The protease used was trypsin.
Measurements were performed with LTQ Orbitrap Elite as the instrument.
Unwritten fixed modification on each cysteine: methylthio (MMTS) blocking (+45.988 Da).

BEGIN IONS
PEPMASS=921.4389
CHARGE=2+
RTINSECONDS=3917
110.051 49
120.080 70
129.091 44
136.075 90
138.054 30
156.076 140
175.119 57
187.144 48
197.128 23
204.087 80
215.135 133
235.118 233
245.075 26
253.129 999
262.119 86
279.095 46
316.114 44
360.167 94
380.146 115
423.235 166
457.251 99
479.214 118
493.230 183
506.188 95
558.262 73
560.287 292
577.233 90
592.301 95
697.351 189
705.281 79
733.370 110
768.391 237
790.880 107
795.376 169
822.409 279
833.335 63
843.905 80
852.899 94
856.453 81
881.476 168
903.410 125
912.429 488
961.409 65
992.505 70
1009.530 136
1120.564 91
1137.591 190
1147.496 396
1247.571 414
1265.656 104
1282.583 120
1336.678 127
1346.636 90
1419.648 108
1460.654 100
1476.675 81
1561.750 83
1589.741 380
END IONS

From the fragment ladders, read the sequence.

The 2+ precursor at m/z 921.4389 corresponds to a neutral mass of 1840.863 Da.

y series, read from the C-terminus, beginning at water plus a proton (19.018):
y1 156.076: +137.058 = H
y2 253.129: +97.053 = P
y4 423.235: +170.106 = a gap that may be A + V, or G + L/I (this step gives no order)
y5 560.287: +137.052 = H
y6 697.351: +137.064 = H
y7 768.391: +71.040 = A
y8 881.476: +113.085 = L/I
y9 1009.530: +128.054 = Q
y10 1137.591: +128.061 = Q
y11 1265.656: +128.065 = Q
y12 1336.678: +71.022 = A
Going from the last y ion to the whole peptide (MH+): 505.19 = a stretch of undetermined residues

Beginning at a proton (1.007), read the b ions from the N-terminus:
b2 262.119: +261.112 = a gap that may be F + N (this step gives no order)
b4 506.188: +244.069 = a gap that may be D + E, or M(+15.99) + P (this step gives no order)
b5 577.233: +71.045 = A
b6 705.281: +128.048 = Q
b7 833.335: +128.054 = Q
b8 961.409: +128.074 = Q
b ion 1282.583: +321.174 = a stretch of undetermined residues
b ion 1419.648: +137.065 = H
b ion 1476.675: +57.027 = G
b ion 1589.741: +113.066 = L/I
MH+ - H2O - last b ion: 234.12 = a gap that may be A + Y, or F + S, or H + P (this step gives no order)

Combined: [261.112][244.069]AQQQLAHHGLPH. These steps give only the mass of each gap. Mass does not tell L from I, so L stands for either.

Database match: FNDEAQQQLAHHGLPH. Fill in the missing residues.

Gap 261.112 -> FN (261.111)
Gap 244.069 -> DE (244.070)
Peptide mass: 1840.860 Da (calculated).

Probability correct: 99%
Fragment annotation: y2 at 253.129, parent-H2O²⁺ at 912.429, b14 at 1589.741, y5 at 560.287, y7 at 768.391, y2-H2O at 235.118, y10 at 1137.591, y6 at 697.351, b14²⁺ at 795.376, y8 at 881.476, y4 at 423.235, y1 at 156.076, y9 at 1009.530, y12 at 1336.678, b11 at 1282.583, y13²⁺ at 733.370, b12 at 1419.648, y14²⁺ at 790.880, y11 at 1265.656, b4 at 506.188, y10-NH3 at 1120.564, b5 at 577.233, b2 at 262.119, a14 at 1561.750, b13 at 1476.675, b15²⁺ at 843.905, b6 at 705.281, imm F at 120.080, y9-NH3 at 992.505, b8 at 961.409, b7 at 833.335, int. DEA at 316.114, int. DE at 245.075